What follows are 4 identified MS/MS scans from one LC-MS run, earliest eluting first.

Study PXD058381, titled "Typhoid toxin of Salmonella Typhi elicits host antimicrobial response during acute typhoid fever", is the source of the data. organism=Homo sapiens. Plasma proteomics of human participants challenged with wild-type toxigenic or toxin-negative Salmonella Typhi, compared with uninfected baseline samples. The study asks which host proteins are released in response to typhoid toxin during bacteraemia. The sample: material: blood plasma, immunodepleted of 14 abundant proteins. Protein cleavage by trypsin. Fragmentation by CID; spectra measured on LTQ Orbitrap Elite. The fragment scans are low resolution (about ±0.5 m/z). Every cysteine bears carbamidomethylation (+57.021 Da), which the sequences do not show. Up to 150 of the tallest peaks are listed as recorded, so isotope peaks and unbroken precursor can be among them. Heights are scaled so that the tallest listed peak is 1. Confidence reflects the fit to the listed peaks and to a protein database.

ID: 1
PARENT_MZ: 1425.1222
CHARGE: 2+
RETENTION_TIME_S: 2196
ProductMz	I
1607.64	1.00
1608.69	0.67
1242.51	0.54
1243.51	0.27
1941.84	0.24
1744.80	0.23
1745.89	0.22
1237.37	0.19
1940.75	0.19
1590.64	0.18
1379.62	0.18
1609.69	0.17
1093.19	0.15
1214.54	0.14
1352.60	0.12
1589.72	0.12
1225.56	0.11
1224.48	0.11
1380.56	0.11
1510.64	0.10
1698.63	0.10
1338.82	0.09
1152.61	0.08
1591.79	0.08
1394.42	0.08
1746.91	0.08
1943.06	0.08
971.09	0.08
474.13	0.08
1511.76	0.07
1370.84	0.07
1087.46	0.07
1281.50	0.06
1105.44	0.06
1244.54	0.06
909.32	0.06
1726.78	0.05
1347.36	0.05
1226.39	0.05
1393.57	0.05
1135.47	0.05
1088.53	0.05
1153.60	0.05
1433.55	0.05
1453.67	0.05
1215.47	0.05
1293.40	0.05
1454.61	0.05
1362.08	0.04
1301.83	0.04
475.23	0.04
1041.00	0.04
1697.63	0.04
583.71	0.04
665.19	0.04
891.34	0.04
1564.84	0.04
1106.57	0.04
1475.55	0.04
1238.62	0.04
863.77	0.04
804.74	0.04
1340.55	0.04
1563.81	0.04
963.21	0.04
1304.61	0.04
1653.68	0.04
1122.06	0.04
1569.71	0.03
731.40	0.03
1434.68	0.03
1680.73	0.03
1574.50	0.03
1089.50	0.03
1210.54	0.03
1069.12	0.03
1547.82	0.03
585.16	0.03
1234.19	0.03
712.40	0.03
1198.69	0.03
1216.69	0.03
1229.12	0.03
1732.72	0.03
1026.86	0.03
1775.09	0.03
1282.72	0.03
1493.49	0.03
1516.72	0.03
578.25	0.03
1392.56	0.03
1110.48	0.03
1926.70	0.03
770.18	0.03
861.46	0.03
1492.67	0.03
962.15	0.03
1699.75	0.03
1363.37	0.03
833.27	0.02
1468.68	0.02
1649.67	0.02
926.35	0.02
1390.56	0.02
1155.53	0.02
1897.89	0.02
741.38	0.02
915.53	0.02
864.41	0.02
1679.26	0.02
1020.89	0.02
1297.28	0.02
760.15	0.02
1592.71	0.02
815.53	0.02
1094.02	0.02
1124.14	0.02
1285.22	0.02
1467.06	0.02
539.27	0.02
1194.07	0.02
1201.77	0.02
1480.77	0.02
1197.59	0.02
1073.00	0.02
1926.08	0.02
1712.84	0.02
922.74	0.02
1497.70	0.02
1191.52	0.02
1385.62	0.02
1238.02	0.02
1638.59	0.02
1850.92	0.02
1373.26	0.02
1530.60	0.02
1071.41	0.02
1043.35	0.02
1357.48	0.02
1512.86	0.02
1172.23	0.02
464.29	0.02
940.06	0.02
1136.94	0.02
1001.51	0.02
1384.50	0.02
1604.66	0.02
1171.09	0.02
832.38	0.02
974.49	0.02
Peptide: SCESNSPFPVHPGTAECCTKEGLER
Probability correct: 0.99
Matched peaks: 578.25 b5, 665.19 b6, 731.40 y6, 891.34 b8-18, 909.32 b8, 1087.46 b10-18, 1093.19 y19^2, 1105.44 b10, 1106.57 b10 M+1, 1135.47 y9-17, 1152.61 y9, 1153.60 y9 M+1, 1214.54 a11, 1224.48 b11-18, 1225.56 b11-17, 1226.39 b11-17 M+1, 1237.37 y22^2, 1242.51 b11, 1243.51 b11 M+1, 1281.50 y10, 1352.60 y11, 1379.62 b13-17, 1380.56 b13-17 M+1, 1453.67 y12, 1454.61 y12 M+1, 1492.67 y13-18, 1497.70 b14, 1510.64 y13, 1511.76 y13 M+1, 1589.72 y14-18, 1590.64 y14-17, 1591.79 y14-17 M+1, 1607.64 y14, 1608.69 y14 M+1, 1680.73 b16-17, 1697.63 b16, 1726.78 y15-18, 1744.80 y15, 1745.89 y15 M+1, 1940.75 y17, 1941.84 y17 M+1

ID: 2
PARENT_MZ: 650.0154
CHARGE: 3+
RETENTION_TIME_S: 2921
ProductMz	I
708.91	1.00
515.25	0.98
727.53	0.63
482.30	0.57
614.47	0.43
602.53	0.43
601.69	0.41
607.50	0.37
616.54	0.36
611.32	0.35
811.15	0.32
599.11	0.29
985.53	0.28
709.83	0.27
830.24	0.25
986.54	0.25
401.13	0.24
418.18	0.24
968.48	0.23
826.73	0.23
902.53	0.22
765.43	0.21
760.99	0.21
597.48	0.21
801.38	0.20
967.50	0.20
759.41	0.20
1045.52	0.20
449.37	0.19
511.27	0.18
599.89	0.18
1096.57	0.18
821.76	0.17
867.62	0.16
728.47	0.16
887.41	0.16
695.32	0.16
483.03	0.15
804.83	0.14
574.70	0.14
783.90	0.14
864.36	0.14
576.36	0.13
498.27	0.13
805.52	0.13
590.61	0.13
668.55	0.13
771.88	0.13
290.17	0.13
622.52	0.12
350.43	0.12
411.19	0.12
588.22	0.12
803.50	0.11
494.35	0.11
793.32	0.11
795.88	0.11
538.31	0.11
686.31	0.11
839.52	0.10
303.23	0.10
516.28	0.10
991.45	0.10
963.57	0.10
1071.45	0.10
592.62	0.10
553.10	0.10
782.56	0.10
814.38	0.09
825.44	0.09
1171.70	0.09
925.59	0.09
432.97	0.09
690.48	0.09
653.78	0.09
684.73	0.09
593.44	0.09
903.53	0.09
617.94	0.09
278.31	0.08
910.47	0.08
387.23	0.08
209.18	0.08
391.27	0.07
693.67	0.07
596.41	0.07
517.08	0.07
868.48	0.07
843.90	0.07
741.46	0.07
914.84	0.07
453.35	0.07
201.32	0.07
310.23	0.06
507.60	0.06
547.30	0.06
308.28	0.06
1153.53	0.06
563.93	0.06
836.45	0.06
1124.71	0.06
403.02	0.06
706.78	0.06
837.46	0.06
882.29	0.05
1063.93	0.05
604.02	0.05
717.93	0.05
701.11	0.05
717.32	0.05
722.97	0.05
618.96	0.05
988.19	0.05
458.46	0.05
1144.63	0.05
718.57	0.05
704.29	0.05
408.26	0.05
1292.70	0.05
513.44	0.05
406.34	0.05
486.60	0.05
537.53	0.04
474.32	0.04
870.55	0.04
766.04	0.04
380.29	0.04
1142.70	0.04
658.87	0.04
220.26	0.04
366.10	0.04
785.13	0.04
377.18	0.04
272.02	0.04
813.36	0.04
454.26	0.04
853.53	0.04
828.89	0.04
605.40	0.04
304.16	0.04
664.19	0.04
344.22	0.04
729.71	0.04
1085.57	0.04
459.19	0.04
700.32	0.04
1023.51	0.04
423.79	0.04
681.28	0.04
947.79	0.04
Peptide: ECELPKIDVHLVPDRK
Probability correct: 0.99
Matched peaks: 290.17 b2, 303.23 y2, 391.27 a3, 401.13 b3-18 or y3-17, 418.18 y3, 432.97 y7^2, 482.30 y8^2, 515.25 y4, 516.28 y4 M+1, 601.69 b15^3, 602.53 b10-18^2, 611.32 b10^2, 614.47 y5, 708.91 y12^2, 727.53 y6, 728.47 y6 M+1, 765.43 y13^2, 830.24 y14^2, 864.36 y7, 870.55 b7, 963.57 y8, 985.53 b8

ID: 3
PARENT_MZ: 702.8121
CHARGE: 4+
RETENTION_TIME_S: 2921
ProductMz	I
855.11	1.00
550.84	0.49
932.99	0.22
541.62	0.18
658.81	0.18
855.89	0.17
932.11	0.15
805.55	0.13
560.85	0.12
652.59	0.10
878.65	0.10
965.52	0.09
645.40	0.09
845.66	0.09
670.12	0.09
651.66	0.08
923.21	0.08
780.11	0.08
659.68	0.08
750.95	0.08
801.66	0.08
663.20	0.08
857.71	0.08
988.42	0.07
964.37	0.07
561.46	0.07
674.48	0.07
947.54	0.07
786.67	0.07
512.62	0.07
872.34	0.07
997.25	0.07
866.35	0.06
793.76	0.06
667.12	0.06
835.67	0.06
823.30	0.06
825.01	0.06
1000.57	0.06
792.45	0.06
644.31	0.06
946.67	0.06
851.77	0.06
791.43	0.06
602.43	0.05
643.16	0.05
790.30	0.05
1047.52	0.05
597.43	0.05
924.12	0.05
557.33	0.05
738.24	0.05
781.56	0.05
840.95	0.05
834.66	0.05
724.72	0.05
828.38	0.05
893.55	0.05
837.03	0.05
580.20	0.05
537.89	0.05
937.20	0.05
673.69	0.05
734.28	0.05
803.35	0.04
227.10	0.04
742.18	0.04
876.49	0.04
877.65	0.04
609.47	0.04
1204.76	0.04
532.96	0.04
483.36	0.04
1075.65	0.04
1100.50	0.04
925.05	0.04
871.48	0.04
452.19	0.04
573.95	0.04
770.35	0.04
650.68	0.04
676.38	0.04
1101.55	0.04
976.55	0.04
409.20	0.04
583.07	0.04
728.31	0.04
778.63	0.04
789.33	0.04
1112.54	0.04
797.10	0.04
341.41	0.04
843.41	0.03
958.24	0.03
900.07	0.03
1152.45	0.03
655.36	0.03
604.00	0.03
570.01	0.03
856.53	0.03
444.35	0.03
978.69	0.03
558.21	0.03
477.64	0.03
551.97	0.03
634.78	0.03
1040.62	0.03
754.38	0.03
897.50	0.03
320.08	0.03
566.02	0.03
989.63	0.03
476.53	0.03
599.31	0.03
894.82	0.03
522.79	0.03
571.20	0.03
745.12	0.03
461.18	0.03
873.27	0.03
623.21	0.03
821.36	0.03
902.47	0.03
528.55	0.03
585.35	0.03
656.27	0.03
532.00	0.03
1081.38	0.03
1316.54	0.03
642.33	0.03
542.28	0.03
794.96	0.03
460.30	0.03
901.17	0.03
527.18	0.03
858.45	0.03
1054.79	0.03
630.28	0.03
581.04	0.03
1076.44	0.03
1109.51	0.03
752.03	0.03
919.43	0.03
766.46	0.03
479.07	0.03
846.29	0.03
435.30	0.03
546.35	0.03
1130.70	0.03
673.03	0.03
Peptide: FYSEKECREYCGVPGDGDEELLR
Probability correct: 0.98
Matched peaks: 527.18 b4, 550.84 b8^2 or y10^2, 655.36 b5, 805.55 b12^2, 855.11 y15^2 or b13^2, 932.11 b15^2, 932.99 y16^2

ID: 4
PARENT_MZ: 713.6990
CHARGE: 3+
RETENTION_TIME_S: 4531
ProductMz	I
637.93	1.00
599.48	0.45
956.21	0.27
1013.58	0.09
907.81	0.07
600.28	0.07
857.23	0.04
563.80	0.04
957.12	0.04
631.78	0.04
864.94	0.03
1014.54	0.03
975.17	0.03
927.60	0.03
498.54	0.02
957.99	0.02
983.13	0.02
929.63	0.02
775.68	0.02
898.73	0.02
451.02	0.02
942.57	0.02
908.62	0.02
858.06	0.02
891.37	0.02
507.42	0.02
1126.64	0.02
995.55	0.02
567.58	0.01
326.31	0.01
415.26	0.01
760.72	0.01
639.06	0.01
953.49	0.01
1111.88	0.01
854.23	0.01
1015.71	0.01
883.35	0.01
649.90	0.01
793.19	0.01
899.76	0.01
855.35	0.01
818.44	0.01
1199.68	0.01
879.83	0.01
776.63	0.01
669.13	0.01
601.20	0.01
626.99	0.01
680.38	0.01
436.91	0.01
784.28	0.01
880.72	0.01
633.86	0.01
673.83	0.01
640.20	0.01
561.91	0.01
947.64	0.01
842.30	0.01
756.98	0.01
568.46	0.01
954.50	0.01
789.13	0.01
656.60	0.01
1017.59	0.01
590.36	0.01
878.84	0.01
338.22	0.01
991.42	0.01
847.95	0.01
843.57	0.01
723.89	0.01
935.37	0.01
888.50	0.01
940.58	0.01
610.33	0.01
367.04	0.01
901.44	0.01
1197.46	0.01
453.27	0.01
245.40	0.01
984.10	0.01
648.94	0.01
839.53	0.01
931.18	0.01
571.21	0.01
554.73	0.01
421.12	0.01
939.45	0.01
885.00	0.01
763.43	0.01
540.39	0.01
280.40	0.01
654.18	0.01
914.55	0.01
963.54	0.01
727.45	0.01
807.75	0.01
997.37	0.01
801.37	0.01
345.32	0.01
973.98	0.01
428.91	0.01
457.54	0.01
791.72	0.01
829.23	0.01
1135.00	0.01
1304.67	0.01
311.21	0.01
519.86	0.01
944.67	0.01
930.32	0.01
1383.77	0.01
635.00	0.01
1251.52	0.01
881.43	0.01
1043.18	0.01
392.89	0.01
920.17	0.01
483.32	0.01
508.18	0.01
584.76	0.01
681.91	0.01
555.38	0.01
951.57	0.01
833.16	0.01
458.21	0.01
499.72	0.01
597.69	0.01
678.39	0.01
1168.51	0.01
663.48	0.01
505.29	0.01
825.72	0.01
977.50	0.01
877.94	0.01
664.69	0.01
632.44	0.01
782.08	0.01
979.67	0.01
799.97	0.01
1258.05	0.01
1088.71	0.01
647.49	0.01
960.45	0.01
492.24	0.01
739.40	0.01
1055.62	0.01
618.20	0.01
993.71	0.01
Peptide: RDLDAITDISPKQSTHGER
Probability correct: 0.90
Matched peaks: 451.02 b8^2, 563.80 y10^2, 599.48 y5 or b11^2, 1013.58 b9, 1014.54 b9 M+1